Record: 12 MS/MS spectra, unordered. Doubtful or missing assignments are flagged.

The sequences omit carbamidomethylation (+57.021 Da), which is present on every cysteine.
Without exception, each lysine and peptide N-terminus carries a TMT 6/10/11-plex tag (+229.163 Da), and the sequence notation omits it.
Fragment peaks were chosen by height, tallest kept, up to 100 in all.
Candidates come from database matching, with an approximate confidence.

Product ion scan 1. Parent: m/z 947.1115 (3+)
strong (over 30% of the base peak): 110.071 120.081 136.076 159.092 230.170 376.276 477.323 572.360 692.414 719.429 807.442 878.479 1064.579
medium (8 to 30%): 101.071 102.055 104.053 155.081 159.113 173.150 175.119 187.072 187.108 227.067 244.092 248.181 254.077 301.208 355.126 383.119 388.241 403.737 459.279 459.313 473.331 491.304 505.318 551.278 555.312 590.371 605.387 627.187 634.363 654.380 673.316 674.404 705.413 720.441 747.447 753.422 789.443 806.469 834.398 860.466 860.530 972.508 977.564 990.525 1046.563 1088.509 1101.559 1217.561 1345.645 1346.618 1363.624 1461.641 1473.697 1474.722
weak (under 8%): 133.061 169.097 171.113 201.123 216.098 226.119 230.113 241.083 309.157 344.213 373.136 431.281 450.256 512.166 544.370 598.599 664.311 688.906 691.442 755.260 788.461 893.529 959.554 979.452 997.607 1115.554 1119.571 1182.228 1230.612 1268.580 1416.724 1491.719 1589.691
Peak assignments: {"101.071": "imm(Q)", "102.055": "imm(E)", "120.081": "imm(F)", "159.092": "imm(W)", "159.113": "int(SV-CO)", "169.097": "int(SV-H2O)", "171.113": "int(VA)", "187.072": "int(AD)", "187.108": "int(SV)", "216.098": "int(SQ)", "230.113": "int(QT)", "230.170": "whole tag", "244.092": "int(DQ)", "301.208": "b1", "355.126": "int(EDQ-H2O)", "373.136": "int(EDQ)", "376.276": "y1", "388.241": "b2", "431.281": "a3", "459.279": "b3", "459.313": "y2-H2O", "477.323": "y2", "544.370": "a4", "572.360": "b4", "605.387": "y3", "674.404": "y4-H2O", "692.414": "y4", "719.429": "b5", "806.469": "b6", "807.442": "y5", "860.466": "y6-H2O", "878.479": "y6", "1046.563": "y8-H2O", "1064.579": "y8", "1363.624": "b11-H3PO4"}
Call: ASALFSS(ph)DEEDQWSVADSQTK
Assignment confidence: high
Could also be: none close
Chemical formula: C113[13C]8H186N27[15N]2O47P; Theoretical neutral mass: 2838.3003 Da; Intensity explained: 56%; Cleavages seen: 13 of 20; Order taken from the database: S7-W13, S14-V15

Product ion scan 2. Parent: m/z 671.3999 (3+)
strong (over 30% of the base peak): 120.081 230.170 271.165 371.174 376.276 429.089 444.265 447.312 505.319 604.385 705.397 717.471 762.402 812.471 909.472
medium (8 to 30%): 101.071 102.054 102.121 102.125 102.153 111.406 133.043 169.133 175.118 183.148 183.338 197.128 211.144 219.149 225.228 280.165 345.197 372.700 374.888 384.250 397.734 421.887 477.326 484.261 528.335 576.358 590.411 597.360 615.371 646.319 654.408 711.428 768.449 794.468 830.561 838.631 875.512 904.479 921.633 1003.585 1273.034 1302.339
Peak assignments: {"102.054": "imm(E)", "133.043": "imm(C(cam))", "230.170": "whole tag", "345.197": "b1", "371.174": "int(PLC)", "376.276": "y1", "444.265": "b2", "484.261": "int(PLCI)", "505.319": "y2", "604.385": "y3", "654.408": "b4", "711.428": "b5", "717.471": "y4", "794.468": "b6-H2O", "812.471": "b6", "830.561": "y5"}
Call: DVPLGTPLCIIVEK
Assignment confidence: very high
Could also be: none close
Chemical formula: C86[13C]8H160N18[15N]2O25S; Theoretical neutral mass: 2011.1793 Da; Intensity explained: 44%; Cleavages seen: 10 of 13; Order taken from the database: P3-L4, P7-C9

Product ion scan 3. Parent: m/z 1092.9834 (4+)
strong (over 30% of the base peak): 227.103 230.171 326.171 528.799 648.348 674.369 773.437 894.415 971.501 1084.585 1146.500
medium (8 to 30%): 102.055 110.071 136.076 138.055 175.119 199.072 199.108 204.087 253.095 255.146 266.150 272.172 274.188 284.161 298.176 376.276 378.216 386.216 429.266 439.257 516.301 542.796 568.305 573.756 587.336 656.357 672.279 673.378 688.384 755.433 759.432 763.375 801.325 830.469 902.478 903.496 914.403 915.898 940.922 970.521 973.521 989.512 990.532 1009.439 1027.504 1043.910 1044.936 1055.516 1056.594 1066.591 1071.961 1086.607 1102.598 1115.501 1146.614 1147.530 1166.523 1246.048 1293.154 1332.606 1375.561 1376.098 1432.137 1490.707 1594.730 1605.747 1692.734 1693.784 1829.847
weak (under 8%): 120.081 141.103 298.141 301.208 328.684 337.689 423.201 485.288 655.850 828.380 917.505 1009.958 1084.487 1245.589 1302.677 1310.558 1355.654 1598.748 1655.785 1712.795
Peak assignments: {"102.055": "imm(E)", "110.071": "imm(H)", "136.076": "imm(Y)", "175.119": "y1", "199.108": "int(PT)", "227.103": "int(PE)", "230.171": "whole tag", "253.095": "int(DH)", "255.146": "y2-NH3", "272.172": "y2", "298.176": "int(SIP)", "301.208": "b1", "326.171": "int(PEV)", "386.216": "y3", "429.266": "b2", "439.257": "int(IPEV)", "485.288": "y4", "516.301": "b3", "573.756": "y9++", "587.336": "b4", "648.348": "y5", "656.357": "b5-H2O", "674.369": "b5", "755.433": "b6-H2O", "763.375": "y6", "773.437": "b6", "894.415": "y7", "902.478": "b7", "971.501": "b8-H2O", "989.512": "b8", "1009.439": "y8", "1071.961": "y19++", "1084.585": "b9-H2O", "1102.598": "b9", "1146.500": "y9", "1332.606": "y11", "1692.734": "y15"}
Call: AQSASVESIPEVLEECTS(ph)PTDHSDSASVHDMDYVNPR
Assignment confidence: moderate
Could also be: AQSASVESIPEVLEECT(ph)SPTDHSDSASVHDMDYVNPR - very low; AQSASVES(ph)IPEVLEECTSPTDHSDSASVHDMDYVNPR - very low
The fragments leave the site open.

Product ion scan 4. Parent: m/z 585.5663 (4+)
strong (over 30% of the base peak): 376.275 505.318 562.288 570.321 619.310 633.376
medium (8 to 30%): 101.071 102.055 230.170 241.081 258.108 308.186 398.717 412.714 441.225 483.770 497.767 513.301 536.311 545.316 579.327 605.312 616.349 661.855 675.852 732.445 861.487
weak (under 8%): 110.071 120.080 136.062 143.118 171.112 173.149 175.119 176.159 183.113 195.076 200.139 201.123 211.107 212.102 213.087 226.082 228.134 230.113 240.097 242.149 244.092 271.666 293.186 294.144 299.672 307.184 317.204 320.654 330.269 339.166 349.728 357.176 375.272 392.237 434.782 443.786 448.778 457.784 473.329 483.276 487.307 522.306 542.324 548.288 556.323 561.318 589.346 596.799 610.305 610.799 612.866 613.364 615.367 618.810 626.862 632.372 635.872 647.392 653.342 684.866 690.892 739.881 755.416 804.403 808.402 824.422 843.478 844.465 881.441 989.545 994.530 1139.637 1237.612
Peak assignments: {"101.071": "imm(Q)", "102.055": "imm(E)", "143.118": "int(IG-CO)", "171.112": "int(IG)", "200.139": "int(NI-CO)", "226.082": "int(EN-H2O)", "228.134": "int(NI)", "230.113": "int(QE-CO)", "230.170": "whole tag", "240.097": "int(QE-H2O)", "242.149": "int(IQ)", "244.092": "int(EN)", "258.108": "int(QE)", "271.666": "b3-H3PO4++", "307.184": "b4-H3PO4++", "308.186": "y3-H2O++", "320.654": "b3++", "339.166": "int(IEN-H2O)", "357.176": "int(IEN)", "376.275": "y1", "392.237": "b6-H3PO4++", "412.714": "b5++", "441.225": "b6++", "448.778": "b7-H3PO4++", "487.307": "y2-H2O", "497.767": "b7++", "505.318": "y2", "513.301": "b8-H3PO4++", "542.324": "b3-H3PO4", "562.288": "b8++", "570.321": "b9-H3PO4++", "610.305": "b9-H2O++", "610.799": "b9-NH3++", "613.364": "b4-H3PO4", "615.367": "y3-H2O", "616.349": "y3-NH3", "619.310": "b9++", "626.862": "b10-H3PO4++", "633.376": "y3", "675.852": "b10++", "690.892": "b11-H3PO4++", "732.445": "y4", "739.881": "b11++", "755.416": "b12-H3PO4++", "804.403": "b12++", "824.422": "b5", "843.478": "y5-H2O", "844.465": "y5-NH3", "861.487": "y5", "881.441": "b6", "989.545": "y6", "994.530": "b7", "1139.637": "b9-H3PO4", "1237.612": "b9"}
Call: RSS(ph)AIGIENIQEVQEK
Assignment confidence: moderate
Could also be: RS(ph)SAIGIENIQEVQEK - very low
The fragments leave the site open.

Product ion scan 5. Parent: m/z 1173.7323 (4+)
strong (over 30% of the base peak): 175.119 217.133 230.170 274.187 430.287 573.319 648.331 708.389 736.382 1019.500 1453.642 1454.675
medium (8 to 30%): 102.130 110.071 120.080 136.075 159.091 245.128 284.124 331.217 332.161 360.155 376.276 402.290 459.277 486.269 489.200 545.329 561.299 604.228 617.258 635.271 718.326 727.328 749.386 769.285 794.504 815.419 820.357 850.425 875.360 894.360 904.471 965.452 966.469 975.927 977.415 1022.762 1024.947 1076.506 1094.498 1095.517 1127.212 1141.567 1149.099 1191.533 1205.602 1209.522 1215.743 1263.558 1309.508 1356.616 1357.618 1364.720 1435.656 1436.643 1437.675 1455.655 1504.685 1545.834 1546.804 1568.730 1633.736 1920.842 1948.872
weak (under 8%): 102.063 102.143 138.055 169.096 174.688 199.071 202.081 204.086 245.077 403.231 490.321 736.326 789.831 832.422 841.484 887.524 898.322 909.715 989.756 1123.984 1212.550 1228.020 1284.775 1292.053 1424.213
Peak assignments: {"120.080": "imm(F)", "136.075": "imm(Y)", "159.091": "imm(W)", "169.096": "int(PA)", "175.119": "y1", "202.081": "int(SN)", "217.133": "int(PF-CO)", "230.170": "whole tag", "245.077": "int(DE)", "245.128": "int(PF)", "274.187": "y2", "284.124": "int(PAD)", "331.217": "b1", "332.161": "int(YPA)", "360.155": "int(PFD)", "403.231": "y3", "459.277": "b2", "486.269": "y4-H2O", "489.200": "int(PFDE)", "545.329": "a3", "561.299": "y5", "573.319": "b3", "604.228": "int(PFDED)", "635.271": "int(PFSSTD)", "648.331": "y6", "708.389": "a4", "718.326": "y13-H2O++", "727.328": "y13++", "736.382": "b4", "749.386": "y7", "815.419": "b5-H2O", "832.422": "y8-H2O", "850.425": "y8", "904.471": "b6", "965.452": "y9", "1019.500": "b7", "1094.498": "y10", "1209.522": "y11", "1453.642": "y13"}
Call: TQNYPADWS(ph)DDESNNPFSSTDANGDSNPFDEDTTSGTEVR
Assignment confidence: very low
Could also be: TQNYPADWSDDES(ph)NNPFSSTDANGDSNPFDEDTTSGTEVR - very low; TQNYPADWSDDESNNPFS(ph)STDANGDSNPFDEDTTSGTEVR - very low; TQNYPADWSDDESNNPFSS(ph)TDANGDSNPFDEDTTSGTEVR - very low
The fragments leave the site open.

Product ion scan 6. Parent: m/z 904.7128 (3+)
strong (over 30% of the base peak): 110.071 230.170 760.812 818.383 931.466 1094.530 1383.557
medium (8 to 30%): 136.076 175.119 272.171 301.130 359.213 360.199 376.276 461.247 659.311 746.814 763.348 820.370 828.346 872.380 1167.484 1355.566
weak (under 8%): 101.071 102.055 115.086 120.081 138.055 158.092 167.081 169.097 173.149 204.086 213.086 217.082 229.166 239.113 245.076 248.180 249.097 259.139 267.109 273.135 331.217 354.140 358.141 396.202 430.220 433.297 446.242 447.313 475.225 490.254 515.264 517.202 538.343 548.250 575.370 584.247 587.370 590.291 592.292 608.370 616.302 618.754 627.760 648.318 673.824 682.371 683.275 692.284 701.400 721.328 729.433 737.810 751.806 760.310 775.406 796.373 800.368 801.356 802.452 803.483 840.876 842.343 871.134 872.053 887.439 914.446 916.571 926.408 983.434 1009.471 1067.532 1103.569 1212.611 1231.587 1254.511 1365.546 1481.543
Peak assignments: {"101.071": "imm(Q)", "102.055": "imm(E)", "110.071": "imm(H)", "136.076": "imm(Y)", "158.092": "y1-NH3", "175.119": "y1", "217.082": "int(TD)", "230.170": "whole tag", "239.113": "int(EH-CO)", "249.097": "int(EH-H2O)", "259.139": "y2-NH3", "267.109": "int(EH)", "273.135": "int(HY-CO)", "301.130": "int(HY)", "331.217": "a1", "354.140": "int(SEH)", "358.141": "int(PME)", "359.213": "b1", "461.247": "y4", "490.254": "b2", "517.202": "int(SEHY)", "590.291": "y5", "616.302": "y10++", "648.318": "b4", "721.328": "y6", "760.812": "b12-H3PO4++", "763.348": "b5", "800.368": "y7-H2O", "801.356": "y7-NH3", "818.383": "y7", "820.370": "b6", "842.343": "b13-H3PO4++", "872.053": "parent-H3PO4+++", "872.380": "parent-H3PO4+++ 13C", "914.446": "y8-NH3", "926.408": "y16-H3PO4++", "931.466": "y8", "983.434": "b7", "1094.530": "y9", "1167.484": "b9-H3PO4", "1231.587": "y10", "1254.511": "b10-H3PO4", "1383.557": "b11-H3PO4", "1481.543": "b11"}
Call: EMGTDGYS(ph)DSEHYLPMEGQTR
Assignment confidence: high
Could also be: EMGTDGYSDS(ph)EHYLPMEGQTR - very low
The fragments leave the site open.
Chemical formula: C107[13C]4H168N28[15N]O44PS2; Theoretical neutral mass: 2711.1084 Da; Intensity explained: 69%; Cleavages seen: 14 of 20; Order taken from the database: G3-T4, S8-E11, G18-T20

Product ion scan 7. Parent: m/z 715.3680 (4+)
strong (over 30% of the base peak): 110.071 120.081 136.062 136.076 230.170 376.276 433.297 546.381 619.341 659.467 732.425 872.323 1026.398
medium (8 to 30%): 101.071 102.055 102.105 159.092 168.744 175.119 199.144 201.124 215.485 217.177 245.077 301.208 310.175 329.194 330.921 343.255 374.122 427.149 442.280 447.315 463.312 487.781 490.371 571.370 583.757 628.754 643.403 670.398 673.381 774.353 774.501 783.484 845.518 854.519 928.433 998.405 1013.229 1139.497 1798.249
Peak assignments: {"101.071": "imm(Q)", "230.170": "whole tag", "376.276": "y1", "433.297": "y2", "546.381": "y3", "659.467": "y4", "774.353": "b6-H3PO4", "872.323": "b6", "998.405": "a8", "1026.398": "b8"}
Call: TSGS(ph)DDPGLSSSTDSAQALILLGK
Assignment confidence: low
Could also be: TS(ph)GSDDPGLSSSTDSAQALILLGK - very low; T(ph)SGSDDPGLSSSTDSAQALILLGK - very low
The fragments leave the site open.

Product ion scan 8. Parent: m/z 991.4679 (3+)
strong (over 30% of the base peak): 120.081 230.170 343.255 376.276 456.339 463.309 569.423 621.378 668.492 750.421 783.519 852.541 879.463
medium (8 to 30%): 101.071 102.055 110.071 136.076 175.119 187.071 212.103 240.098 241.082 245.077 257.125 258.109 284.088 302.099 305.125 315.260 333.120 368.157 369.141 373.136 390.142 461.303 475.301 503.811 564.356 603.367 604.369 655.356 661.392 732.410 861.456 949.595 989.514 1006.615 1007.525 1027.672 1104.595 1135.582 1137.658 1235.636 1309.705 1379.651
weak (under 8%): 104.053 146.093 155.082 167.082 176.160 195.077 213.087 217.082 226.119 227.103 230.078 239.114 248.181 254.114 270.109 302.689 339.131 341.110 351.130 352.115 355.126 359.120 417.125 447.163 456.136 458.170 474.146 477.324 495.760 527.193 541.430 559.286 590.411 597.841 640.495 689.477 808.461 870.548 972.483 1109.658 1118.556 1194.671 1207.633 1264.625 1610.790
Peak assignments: {"101.071": "imm(Q)", "102.055": "imm(E)", "104.053": "imm(M)", "155.082": "int(PG)", "187.071": "int(GE)", "217.082": "int(ED-CO)", "230.078": "int(GDG)", "230.170": "whole tag", "240.098": "int(EQ-H2O)", "245.077": "int(ED)", "257.125": "int(QQ)", "258.109": "int(EQ)", "284.088": "int(DGE-H2O)", "302.099": "int(DGE)", "315.260": "a1", "343.255": "b1", "355.126": "int(DEQ-H2O)", "359.120": "int(GDGE)", "373.136": "int(DEQ)", "376.276": "y1", "417.125": "int(DGED)", "456.339": "b2", "458.170": "int(PGMGD)", "463.309": "y2", "541.430": "a3", "559.286": "y8-H2O++", "564.356": "y3", "569.423": "b3", "603.367": "y4-H2O", "621.378": "y4", "640.495": "a4", "668.492": "b4", "732.410": "y5-H2O", "750.421": "y5", "783.519": "b5", "852.541": "b6-H3PO4", "861.456": "y6-H2O", "879.463": "y6", "949.595": "b7-H3PO4", "989.514": "y7-H2O", "1006.615": "b8-H3PO4", "1007.525": "y7", "1104.595": "b8", "1118.556": "y8-NH3", "1135.582": "y8", "1137.658": "b9-H3PO4", "1194.671": "b10-H3PO4", "1207.633": "a9", "1235.636": "b9", "1264.625": "y9", "1309.705": "b11-H3PO4", "1379.651": "y10", "1610.790": "b14-H3PO4"}
Call: ILLVDS(ph)PGMGDGEDEQQEEGTSK
Assignment confidence: very high
Could also be: none close
Chemical formula: C115[13C]8H201N28[15N]2O50PS; Theoretical neutral mass: 2971.3775 Da; Intensity explained: 74%; Cleavages seen: 17 of 22; Order taken from the database: S6-G8, G10-E13

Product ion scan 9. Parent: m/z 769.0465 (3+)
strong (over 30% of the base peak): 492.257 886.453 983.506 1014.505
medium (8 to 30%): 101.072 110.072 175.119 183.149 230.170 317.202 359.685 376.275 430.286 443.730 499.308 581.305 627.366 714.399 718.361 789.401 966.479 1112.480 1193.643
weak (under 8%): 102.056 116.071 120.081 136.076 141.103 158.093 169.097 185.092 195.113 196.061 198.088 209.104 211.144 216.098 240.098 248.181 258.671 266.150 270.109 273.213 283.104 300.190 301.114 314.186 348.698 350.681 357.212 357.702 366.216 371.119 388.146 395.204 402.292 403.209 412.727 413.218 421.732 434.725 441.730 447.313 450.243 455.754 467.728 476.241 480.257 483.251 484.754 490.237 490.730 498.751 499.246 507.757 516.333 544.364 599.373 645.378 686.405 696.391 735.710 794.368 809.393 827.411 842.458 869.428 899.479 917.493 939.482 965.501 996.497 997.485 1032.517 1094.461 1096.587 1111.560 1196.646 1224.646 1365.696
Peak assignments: {"101.072": "imm(Q)", "110.072": "imm(H)", "120.081": "imm(F)", "141.103": "int(PA-CO)", "158.093": "y1-NH3", "169.097": "int(PA)", "175.119": "y1", "183.149": "int(PL-CO)", "195.113": "int(PP)", "198.088": "int(QS-H2O)", "209.104": "int(AH)", "211.144": "int(PL)", "216.098": "int(QS)", "230.170": "whole tag", "266.150": "int(PPA)", "270.109": "int(GDP)", "301.114": "int(QGD)", "317.202": "b1", "350.681": "y6-H2O++", "359.685": "y6++", "388.146": "int(SQGD)", "395.204": "y7++", "402.292": "a2", "403.209": "int(PPAH)", "430.286": "b2", "434.725": "y8-H2O++", "443.730": "y8++", "480.257": "y4", "483.251": "y9-H2O++", "492.257": "y9++", "499.308": "b3-H3PO4", "581.305": "y5", "627.366": "b4-H3PO4", "714.399": "b5-H3PO4", "718.361": "y6", "789.401": "y7", "794.368": "b5-H2O", "842.458": "b6-H3PO4", "869.428": "y8-NH3", "886.453": "y8", "899.479": "b7-H3PO4", "965.501": "y9-H2O", "966.479": "y9-NH3", "983.506": "y9", "1014.505": "b8-H3PO4", "1096.587": "y10", "1111.560": "b9-H3PO4", "1112.480": "b8", "1193.643": "y11", "1224.646": "b10-H3PO4", "1365.696": "y13"}
Call: SLS(ph)QSQGDPLPPAHTGTFR
Assignment confidence: moderate
Could also be: SLSQS(ph)QGDPLPPAHTGTFR - very low
The fragments leave the site open.

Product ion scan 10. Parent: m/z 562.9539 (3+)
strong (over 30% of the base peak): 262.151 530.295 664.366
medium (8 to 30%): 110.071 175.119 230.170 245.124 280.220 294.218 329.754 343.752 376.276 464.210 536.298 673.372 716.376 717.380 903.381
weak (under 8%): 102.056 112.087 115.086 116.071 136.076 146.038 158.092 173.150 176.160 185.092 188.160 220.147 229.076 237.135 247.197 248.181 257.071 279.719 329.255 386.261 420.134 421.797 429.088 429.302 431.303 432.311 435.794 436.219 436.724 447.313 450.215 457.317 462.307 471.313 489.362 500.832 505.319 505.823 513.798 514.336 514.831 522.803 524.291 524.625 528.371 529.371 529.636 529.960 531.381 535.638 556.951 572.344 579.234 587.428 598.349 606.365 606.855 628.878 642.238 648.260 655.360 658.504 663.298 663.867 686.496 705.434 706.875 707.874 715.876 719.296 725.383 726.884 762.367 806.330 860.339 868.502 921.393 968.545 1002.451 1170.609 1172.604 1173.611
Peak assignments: {"112.087": "imm(R-NH3)", "158.092": "y1-NH3", "175.119": "y1", "185.092": "int(PS)", "230.170": "whole tag", "245.124": "y2-NH3", "262.151": "y2", "294.218": "b1++", "343.752": "b2++", "435.794": "b4++", "462.307": "b5-H2O++", "464.210": "y4", "471.313": "b5++", "505.823": "b6-H3PO4++", "530.295": "parent-H3PO4+++", "556.951": "parent-H2O+++", "579.234": "y5", "587.428": "b1", "606.855": "b8-H3PO4++", "648.260": "y6-H3PO4", "658.504": "a2", "664.366": "b9-H3PO4++", "686.496": "b2", "719.296": "y7-H3PO4", "806.330": "y8-H3PO4", "903.381": "y9-H3PO4", "1002.451": "y10-H3PO4"}
Call: KVPSAS(ph)DSDSR
Assignment confidence: very high
Could also be: none close
Chemical formula: C61[13C]8H118N17[15N]2O27P; Theoretical neutral mass: 1685.8391 Da; Intensity explained: 53%; Cleavages seen: 8 of 10; Order taken from the database: P3-S4, S8-D9

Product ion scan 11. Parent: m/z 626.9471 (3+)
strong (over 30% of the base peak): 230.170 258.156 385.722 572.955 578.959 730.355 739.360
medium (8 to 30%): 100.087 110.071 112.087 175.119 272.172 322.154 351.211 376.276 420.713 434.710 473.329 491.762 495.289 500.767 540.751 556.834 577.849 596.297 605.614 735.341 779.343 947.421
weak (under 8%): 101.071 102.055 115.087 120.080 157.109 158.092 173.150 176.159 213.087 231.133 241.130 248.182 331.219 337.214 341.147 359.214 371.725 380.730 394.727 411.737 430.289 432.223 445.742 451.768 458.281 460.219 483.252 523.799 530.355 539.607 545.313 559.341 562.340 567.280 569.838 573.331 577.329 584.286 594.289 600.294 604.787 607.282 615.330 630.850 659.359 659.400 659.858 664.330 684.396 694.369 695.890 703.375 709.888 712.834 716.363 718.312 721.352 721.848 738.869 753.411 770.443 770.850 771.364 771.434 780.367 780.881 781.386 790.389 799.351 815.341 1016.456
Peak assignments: {"101.071": "imm(Q)", "102.055": "imm(E)", "112.087": "imm(R-NH3)", "120.080": "imm(F)", "157.109": "y1-H2O", "158.092": "y1-NH3", "175.119": "y1", "230.170": "whole tag", "258.156": "y2-CH4SO", "322.154": "y2", "331.219": "a1", "341.147": "int(PDQ)", "351.211": "b4++", "359.214": "b1", "385.722": "b5-H3PO4++", "430.289": "a2", "434.710": "b5++", "458.281": "b2", "460.219": "y4-CH4SO", "491.762": "b7-H3PO4++", "540.751": "b7++", "545.313": "b3", "594.289": "parent-H3PO4+++", "605.614": "parent-CH4SO+++", "607.282": "y5-CH4SO", "730.355": "b11-H3PO4++", "735.341": "y6-CH4SO", "770.443": "b5-H3PO4", "779.343": "b11++", "947.421": "y8-CH4SO"}
Call: EVSRS(ph)PDQFSDM(ox)R
Assignment confidence: very high
Could also be: none close
Chemical formula: C71[13C]4H121N21[15N]O30PS; Theoretical neutral mass: 1877.8182 Da; Intensity explained: 51%; Cleavages seen: 8 of 12; Order taken from the database: P6-D7, Q8-D11

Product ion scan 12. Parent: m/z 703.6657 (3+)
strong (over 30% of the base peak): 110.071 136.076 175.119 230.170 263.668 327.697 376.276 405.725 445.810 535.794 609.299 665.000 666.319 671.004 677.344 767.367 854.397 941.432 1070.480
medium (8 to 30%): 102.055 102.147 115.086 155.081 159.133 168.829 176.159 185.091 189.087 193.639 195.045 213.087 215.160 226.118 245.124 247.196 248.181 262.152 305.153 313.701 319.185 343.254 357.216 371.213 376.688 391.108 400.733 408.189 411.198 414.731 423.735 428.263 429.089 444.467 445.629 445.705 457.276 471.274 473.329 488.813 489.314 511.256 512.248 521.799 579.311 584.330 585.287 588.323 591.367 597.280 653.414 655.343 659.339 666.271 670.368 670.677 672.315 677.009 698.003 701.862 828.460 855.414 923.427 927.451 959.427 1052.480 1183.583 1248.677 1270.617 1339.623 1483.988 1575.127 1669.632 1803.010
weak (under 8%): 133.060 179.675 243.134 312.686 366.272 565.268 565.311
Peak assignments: {"102.055": "imm(E)", "136.076": "imm(Y)", "155.081": "int(GP)", "175.119": "y1", "185.091": "int(PS)", "189.087": "int(ST)", "193.639": "b1++", "230.170": "whole tag", "243.134": "int(LE)", "245.124": "y2-NH3", "262.152": "y2", "263.668": "b3-H3PO4++", "305.153": "y5++", "327.697": "b4-H3PO4++", "371.213": "b5-H3PO4++", "376.688": "b4++", "408.189": "y3-NH3", "411.198": "b5-H2O++", "414.731": "b6-H3PO4++", "471.274": "b7-H3PO4++", "511.256": "b7-H2O++", "512.248": "y4", "535.794": "b8-H3PO4++", "579.311": "b9-H3PO4++", "609.299": "y5", "666.319": "y6", "671.004": "parent-H3PO4+++", "701.862": "b12-H3PO4++", "767.367": "y7", "828.460": "b6-H3PO4", "854.397": "y8", "923.427": "y9-H2O", "941.432": "y9", "959.427": "b16-NH3++", "1070.480": "y10", "1339.623": "y13-H2O"}
Call: RAS(ph)QSSLESSTGPSYSR
Assignment confidence: very high
Could also be: none close
Chemical formula: C80[13C]4H139N25[15N]O35P; Theoretical neutral mass: 2107.9738 Da; Intensity explained: 48%; Cleavages seen: 11 of 16; Order taken from the database: A2-Q4, S5-L7, S14-Y15

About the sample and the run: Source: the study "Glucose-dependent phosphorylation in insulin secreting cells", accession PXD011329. The sample originates from Rattus norvegicus. The study asks how glucose stimulation changes protein phosphorylation and kinase activity over time in insulin-secreting rat beta-cells. INS-1E cells were exposed to high glucose (16.7 mM) or kept at low glucose (2.5 mM) for 5, 30 and 60 min. Samples were TMT10plex-multiplexed, so each run holds several conditions, and both phospho-enriched and non-enriched fractions were analysed. The enzyme used for digestion was trypsin. For these measurements the instrument was LTQ Orbitrap Elite.